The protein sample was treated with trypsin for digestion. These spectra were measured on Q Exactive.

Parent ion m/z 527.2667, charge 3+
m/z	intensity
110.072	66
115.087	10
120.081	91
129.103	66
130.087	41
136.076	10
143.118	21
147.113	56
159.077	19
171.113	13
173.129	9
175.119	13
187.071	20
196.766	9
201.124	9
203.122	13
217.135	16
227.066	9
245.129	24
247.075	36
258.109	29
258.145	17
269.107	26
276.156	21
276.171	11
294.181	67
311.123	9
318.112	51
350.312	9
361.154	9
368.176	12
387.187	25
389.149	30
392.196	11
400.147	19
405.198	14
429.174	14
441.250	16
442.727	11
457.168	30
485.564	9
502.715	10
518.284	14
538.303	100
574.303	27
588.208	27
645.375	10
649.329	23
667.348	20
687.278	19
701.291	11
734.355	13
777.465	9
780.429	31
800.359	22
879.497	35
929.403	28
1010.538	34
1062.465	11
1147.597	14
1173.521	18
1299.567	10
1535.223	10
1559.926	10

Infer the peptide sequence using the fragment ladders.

For the precursor at m/z 527.2667 in charge state 3+, the neutral mass is 1578.778 Da.

y ladder, read from the C-terminal end, beginning with water plus a proton (19.018):
y1 147.113: +128.095 = K
y2 294.181: +147.068 = F
y3 441.250: +147.069 = F
y4 538.303: +97.053 = P
y5 667.348: +129.045 = E
y6 780.429: +113.081 = L/I
y7 879.497: +99.068 = V
y8 1010.538: +131.041 = M
y9 1147.597: +137.059 = H
MH+ exceeds the last y ion by 432.19, corresponding to unidentified residues

b ions in order from the N-terminus, measured from a proton (1.007):
b2 171.113: +170.106 = a gap that could be A + V, or G + L/I
b(n) 701.291: +530.178 = unidentified residues
b(n) 800.359: +99.068 = V

From b 171.113, y 1147.597 and the neutral mass: 262.08 = a gap that could be D + F, or M + M

Combined: [gap 170.106][gap 262.08]HMVLEPFFK. These steps give only the mass of each gap. Any L could be I.

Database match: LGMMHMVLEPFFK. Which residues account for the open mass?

Gap 170.106 -> LG (170.106)
Gap 262.08 -> MM (262.081)
Peptide mass: 1578.776 Da (calculated).

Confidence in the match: very high, 99%
Interpreted peaks: imm(H) 110.072 | imm(F) 120.081 | y1-18 129.103 | y1-17 130.087 | a2 143.118 | y1 147.113 | b2 171.113 | int. PF-28 217.135 | int. PF 245.129 | int. MH 269.107 | y2-18 276.171 | y2 294.181 | int. HMV 368.176 | int. PFF 392.196 | int. MMH 400.147 | y3 441.250 | int. GMMH 457.168 | y4 538.303 | y9(2+) 574.303 | y5-18 649.329 | y5 667.348 | b6 701.291 | y6 780.429 | b7 800.359 | y7 879.497 | y8 1010.538 | y9 1147.597